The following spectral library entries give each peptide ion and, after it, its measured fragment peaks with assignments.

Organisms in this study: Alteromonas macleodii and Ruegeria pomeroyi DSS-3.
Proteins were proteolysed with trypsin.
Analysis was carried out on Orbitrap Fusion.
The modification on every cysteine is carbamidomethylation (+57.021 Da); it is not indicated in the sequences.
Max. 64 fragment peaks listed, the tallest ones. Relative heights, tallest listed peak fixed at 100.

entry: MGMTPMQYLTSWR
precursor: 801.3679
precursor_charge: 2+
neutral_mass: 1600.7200
data:
  - [1376.696, 8.31]
  - [1310.592, 4.04]
  - [1282.623, 11.79, "y10"]
  - [1275.648, 7.74]
  - [1204.614, 9.07]
  - [1181.575, 100.00, "y9"]
  - [1164.556, 5.29, "y9-NH3"]
  - [1133.569, 9.58]
  - [1084.527, 13.87, "y8"]
  - [1067.510, 3.60]
  - [1018.546, 4.39]
  - [1004.535, 8.45]
  - [994.576, 9.58]
  - [986.565, 7.12]
  - [953.484, 25.81, "y7"]
  - [936.475, 27.73]
  - [923.542, 3.99]
  - [915.522, 8.76]
  - [891.454, 14.33]
  - [848.436, 4.24]
  - [839.421, 4.03]
  - [825.424, 23.56, "y6"]
  - [792.382, 15.99]
  - [753.437, 8.72]
  - [729.464, 10.70]
  - [662.361, 21.28, "y5"]
  - [649.881, 4.72]
  - [640.355, 6.08]
  - [633.309, 3.67, "internal PMQYL"]
  - [616.378, 12.19]
  - [591.290, 11.13, "y9++"]
  - [549.278, 15.52, "y4"]
  - [520.222, 3.77, "internal PMQY"]
  - [506.277, 4.24]
  - [503.292, 11.61]
  - [468.742, 4.30]
  - [462.277, 4.46]
  - [448.230, 9.58, "y3"]
  - [421.157, 6.68, "b4"]
  - [416.263, 4.06]
  - [403.146, 6.52, "b4-H2O"]
  - [361.195, 4.55, "y2"]
  - [357.157, 12.22, "internal PMQ"]
  - [320.109, 16.92, "b3"]
  - [311.170, 4.96]
  - [290.117, 15.21, "internal GMT"]
  - [276.166, 5.23]
  - [272.105, 6.87, "internal GMT-H2O"]
  - [233.095, 7.74, "internal MT"]
  - [229.100, 5.81, "internal PM"]
  - [228.134, 8.56]
  - [205.100, 5.63, "internal MT-CO"]
  - [201.123, 4.34]
  - [201.105, 10.05, "internal PM-CO"]
  - [201.087, 5.40]
  - [200.139, 7.73]
  - [189.069, 25.95, "b2"]
  - [187.071, 3.62]
  - [183.113, 3.92]
  - [175.119, 21.33, "y1"]
  - [171.113, 5.41]
  - [159.091, 9.95, "imm. W"]
  - [159.076, 3.68]
  - [153.102, 6.83]
How sure: 99%

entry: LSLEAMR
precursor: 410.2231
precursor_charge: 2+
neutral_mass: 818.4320
data:
  - [721.363, 3.77]
  - [716.338, 6.69]
  - [706.354, 100.00, "y6"]
  - [688.343, 9.09, "y6-H2O"]
  - [664.336, 1.48]
  - [619.323, 74.07, "y5"]
  - [602.297, 2.57, "y5-NH3"]
  - [558.334, 2.04]
  - [551.256, 4.17]
  - [526.309, 1.75]
  - [508.238, 3.15]
  - [506.239, 59.67, "y4"]
  - [489.218, 5.02]
  - [488.228, 8.15, "y4-H2O"]
  - [471.203, 1.01]
  - [436.230, 4.37]
  - [413.226, 1.72]
  - [401.202, 4.41, "internal SLEA"]
  - [391.238, 1.61]
  - [383.192, 1.34]
  - [379.194, 2.23]
  - [377.196, 50.73, "y3"]
  - [360.169, 11.42, "y3-NH3"]
  - [342.160, 2.35]
  - [340.150, 1.27]
  - [330.165, 5.29, "internal SLE"]
  - [314.170, 6.08, "internal LEA"]
  - [314.118, 1.75]
  - [310.165, 1.42, "y5++"]
  - [306.159, 7.09, "y2"]
  - [296.196, 4.07, "b3-H2O"]
  - [289.132, 14.43, "y2-NH3"]
  - [260.196, 2.20]
  - [246.127, 1.70]
  - [243.133, 9.19, "internal LE"]
  - [233.164, 1.22]
  - [215.139, 9.94, "internal LE-CO"]
  - [203.084, 3.44, "internal AM"]
  - [201.123, 28.00, "b2"]
  - [201.087, 6.89, "internal EA"]
  - [197.128, 1.25]
  - [183.113, 6.08, "b2-H2O"]
  - [175.119, 31.15, "y1"]
  - [175.091, 3.36, "internal AM-CO"]
  - [174.069, 3.56]
  - [173.128, 50.10, "a2"]
  - [173.092, 7.97, "internal EA-CO"]
  - [158.092, 9.16, "y1-NH3"]
  - [157.108, 1.17, "y1-H2O"]
  - [155.118, 6.12]
  - [155.082, 2.93]
How sure: 99%

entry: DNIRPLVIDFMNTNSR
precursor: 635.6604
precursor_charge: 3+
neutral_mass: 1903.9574
data:
  - [1183.647, 15.91, "b10"]
  - [1097.504, 8.03, "y9"]
  - [1036.577, 93.70, "b9"]
  - [984.418, 47.17, "y8"]
  - [967.398, 7.29, "y8-NH3"]
  - [964.583, 5.80]
  - [954.502, 34.42]
  - [921.551, 16.47, "b8"]
  - [893.544, 14.06]
  - [883.466, 56.93]
  - [869.391, 40.21, "y7"]
  - [852.364, 7.53, "y7-NH3"]
  - [808.466, 95.36, "b7"]
  - [807.504, 6.30]
  - [791.443, 5.60, "b7-NH3"]
  - [780.472, 34.01, "a7"]
  - [746.459, 6.79]
  - [736.397, 57.47]
  - [722.323, 61.67, "y6"]
  - [709.397, 45.53, "b6"]
  - [705.295, 13.05, "y6-NH3"]
  - [699.401, 8.78]
  - [694.428, 7.35]
  - [682.391, 5.74]
  - [681.402, 12.94, "a6"]
  - [637.329, 38.43]
  - [599.387, 6.97]
  - [591.283, 100.00, "y5"]
  - [574.258, 25.83, "y5-NH3"]
  - [573.274, 11.66, "y5-H2O"]
  - [538.321, 4.93, "internal PLVID"]
  - [522.303, 29.37]
  - [499.262, 20.79, "b4"]
  - [486.303, 10.59]
  - [477.241, 30.18, "y4"]
  - [460.218, 4.96, "y4-NH3"]
  - [410.204, 6.16]
  - [404.736, 8.45, "b7++"]
  - [376.192, 15.93, "y3"]
  - [371.137, 21.55]
  - [359.166, 6.57, "y3-NH3"]
  - [343.140, 8.71]
  - [341.205, 7.06]
  - [318.111, 14.48]
  - [305.160, 5.47]
  - [300.101, 40.38]
  - [263.102, 7.11, "internal DF"]
  - [262.150, 7.17, "y2"]
  - [251.121, 11.33]
  - [244.165, 7.70]
  - [240.097, 6.15]
  - [235.107, 16.83, "internal DF-CO"]
  - [230.077, 15.89, "b2"]
  - [229.118, 18.74, "internal ID"]
  - [216.097, 6.76, "internal NT"]
  - [211.143, 6.22, "internal PL"]
  - [203.117, 9.39]
  - [201.123, 4.71, "internal ID-CO"]
  - [191.117, 5.65]
  - [187.071, 20.09]
  - [183.149, 5.46, "internal PL-CO"]
  - [175.119, 18.48, "y1"]
  - [169.061, 6.73]
  - [158.092, 4.93, "y1-NH3"]
How sure: 99%

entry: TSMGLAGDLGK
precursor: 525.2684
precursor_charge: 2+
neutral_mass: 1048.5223
data:
  - [950.526, 14.11]
  - [948.481, 9.92, "y10"]
  - [879.492, 17.80]
  - [861.449, 39.18, "y9"]
  - [850.440, 63.87]
  - [777.424, 11.51]
  - [766.409, 15.64]
  - [749.384, 17.98]
  - [737.356, 71.44]
  - [730.408, 100.00, "y8"]
  - [678.354, 21.69]
  - [677.345, 6.76]
  - [676.344, 5.40]
  - [673.388, 23.62, "y7"]
  - [666.319, 47.07]
  - [638.350, 33.74]
  - [607.320, 6.76]
  - [595.283, 23.25]
  - [560.303, 67.53, "y6"]
  - [551.324, 7.41]
  - [545.236, 7.24]
  - [527.292, 6.07]
  - [499.292, 6.05]
  - [489.267, 41.70, "y5"]
  - [438.235, 14.43]
  - [432.246, 11.30, "y4"]
  - [423.235, 34.01]
  - [414.196, 14.94]
  - [396.185, 6.91]
  - [386.203, 5.49]
  - [381.212, 6.67]
  - [377.148, 6.77, "b4"]
  - [369.175, 6.51]
  - [357.176, 10.12, "internal LAGD"]
  - [345.225, 17.02]
  - [329.181, 7.64]
  - [317.218, 52.54, "y3"]
  - [312.227, 9.21]
  - [302.153, 9.83, "internal MGL"]
  - [302.117, 13.72, "b3-H2O"]
  - [284.196, 8.52]
  - [276.101, 9.37, "internal SMG"]
  - [271.140, 9.81]
  - [244.093, 19.23, "internal AGD"]
  - [242.149, 17.88, "internal GLA"]
  - [239.175, 5.33]
  - [219.080, 7.05]
  - [218.150, 9.63]
  - [204.134, 38.18, "y2"]
  - [201.123, 5.63]
  - [199.144, 57.62]
  - [191.085, 14.09]
  - [189.087, 47.83, "b2"]
  - [189.069, 13.77]
  - [186.122, 8.06, "y2-H2O"]
  - [185.165, 6.30]
  - [185.128, 20.67]
  - [175.119, 25.93]
  - [171.149, 72.80]
  - [171.113, 34.55]
  - [171.077, 12.50, "b2-H2O"]
  - [161.092, 60.06, "a2"]
  - [158.092, 5.91]
  - [157.133, 20.57]
How sure: 99%